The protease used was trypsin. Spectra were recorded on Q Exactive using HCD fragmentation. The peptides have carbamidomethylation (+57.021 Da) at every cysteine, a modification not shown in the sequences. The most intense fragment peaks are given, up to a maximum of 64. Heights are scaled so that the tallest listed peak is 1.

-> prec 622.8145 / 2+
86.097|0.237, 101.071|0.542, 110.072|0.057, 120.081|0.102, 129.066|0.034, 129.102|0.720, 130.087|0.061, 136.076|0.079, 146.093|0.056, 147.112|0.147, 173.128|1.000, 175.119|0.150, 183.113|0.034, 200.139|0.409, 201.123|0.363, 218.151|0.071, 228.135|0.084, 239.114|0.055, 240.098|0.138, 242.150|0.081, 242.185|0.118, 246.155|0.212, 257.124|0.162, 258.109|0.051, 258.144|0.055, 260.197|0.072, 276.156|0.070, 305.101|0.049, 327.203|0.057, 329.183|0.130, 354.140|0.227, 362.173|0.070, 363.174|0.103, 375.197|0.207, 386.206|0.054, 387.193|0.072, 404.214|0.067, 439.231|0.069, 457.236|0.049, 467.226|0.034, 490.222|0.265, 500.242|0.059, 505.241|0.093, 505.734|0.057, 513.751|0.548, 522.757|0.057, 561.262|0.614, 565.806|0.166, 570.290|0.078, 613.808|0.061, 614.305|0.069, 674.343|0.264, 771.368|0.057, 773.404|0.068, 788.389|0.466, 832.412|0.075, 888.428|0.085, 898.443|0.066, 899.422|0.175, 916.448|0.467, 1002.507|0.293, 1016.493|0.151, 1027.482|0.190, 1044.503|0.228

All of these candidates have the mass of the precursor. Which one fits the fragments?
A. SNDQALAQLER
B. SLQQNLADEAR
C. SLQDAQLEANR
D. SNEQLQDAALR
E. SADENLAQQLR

Final answer: B, SLQQNLADEAR.

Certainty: high, 99%
Ion assignments: 175.119 (y1) | 246.155 (y2) | 375.197 (y3) | 490.222 (y4) | 561.262 (y5) | 674.343 (y6) | 788.389 (y7) | 916.448 (y8) | 1044.503 (y9) | 522.757 (y9²⁺) | 201.123 (b2) | 329.183 (b3) | 457.236 (b4) | 771.368 (y7-NH3) | 898.443 (y8-H2O) | 899.422 (y8-NH3) | 1027.482 (y9-NH3) | 513.751 (y9-H2O²⁺) | 570.290 (y10-H2O²⁺) | 183.113 (b2-H2O) | 439.231 (b4-H2O) | 173.128 (a2) | 613.808 (precursor-H2O²⁺) | 614.305 (precursor-NH3²⁺) | 200.139 (int. NL-CO) | 228.135 (int. NL) | 242.150 (int. LQ) | 257.124 (int. QQ) | 86.097 (imm(L/I)) | 101.071 (imm(Q))